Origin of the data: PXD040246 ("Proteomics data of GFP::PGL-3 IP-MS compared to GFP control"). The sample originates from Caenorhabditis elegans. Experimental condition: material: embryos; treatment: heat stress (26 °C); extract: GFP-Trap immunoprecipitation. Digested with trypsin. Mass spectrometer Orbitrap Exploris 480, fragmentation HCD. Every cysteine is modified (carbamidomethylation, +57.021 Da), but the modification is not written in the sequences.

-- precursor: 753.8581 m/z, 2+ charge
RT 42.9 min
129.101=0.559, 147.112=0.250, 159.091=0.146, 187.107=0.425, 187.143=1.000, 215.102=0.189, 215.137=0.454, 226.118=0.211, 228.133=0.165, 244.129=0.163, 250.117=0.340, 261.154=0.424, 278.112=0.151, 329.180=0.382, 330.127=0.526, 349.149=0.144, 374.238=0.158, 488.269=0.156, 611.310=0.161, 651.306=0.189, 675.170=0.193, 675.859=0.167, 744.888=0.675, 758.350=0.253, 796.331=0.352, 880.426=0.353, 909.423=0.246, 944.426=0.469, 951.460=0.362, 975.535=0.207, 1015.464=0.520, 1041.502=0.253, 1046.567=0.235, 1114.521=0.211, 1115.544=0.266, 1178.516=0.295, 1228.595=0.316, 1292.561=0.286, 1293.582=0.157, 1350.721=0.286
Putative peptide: TLNYAWM[Oxidation]TSTFR
Probability correct: 99%
Modifications: oxidation on M7 | Molecular formula: C68H99N17O20S | Theoretical neutral mass: 1505.6973 Da | Precursor error: +2.9 ppm | Share of listed intensity explained: 41% | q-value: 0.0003 | Source protein: Kinetochore protein ndc-80 (ndc-80, Q17635) | Species: Caenorhabditis elegans | Measured neutral mass: 1505.702 Da | Order taken from the database: T1-L2, T8-R12
Ion assignments:
129.101=0.559 ?, 147.112=0.250 ?, 159.091=0.146 Imm-W, 187.107=0.425 ?, 187.143=1.000 a(2), 215.102=0.189 ?, 215.137=0.454 b(2), 226.118=0.211 ?, 228.133=0.165 ?, 244.129=0.163 ?, 250.117=0.340 ?, 261.154=0.424 ?, 278.112=0.151 ?, 329.180=0.382 b(3), 330.127=0.526 ?, 349.149=0.144 internal-NYA, 374.238=0.158 ?, 488.269=0.156 ?, 611.310=0.161 y(5), 651.306=0.189 ?, 675.170=0.193 ?, 675.859=0.167 ?, 744.888=0.675 ?, 758.350=0.253 y(6), 796.331=0.352 ?, 880.426=0.353 y(7)-CH4SO, 909.423=0.246 ?, 944.426=0.469 y(7), 951.460=0.362 y(8)-CH4SO, 975.535=0.207 ?, 1015.464=0.520 y(8), 1041.502=0.253 ?, 1046.567=0.235 ?, 1114.521=0.211 y(9)-CH4SO, 1115.544=0.266 ?, 1178.516=0.295 y(9), 1228.595=0.316 ?, 1292.561=0.286 y(10), 1293.582=0.157 ?, 1350.721=0.286 ?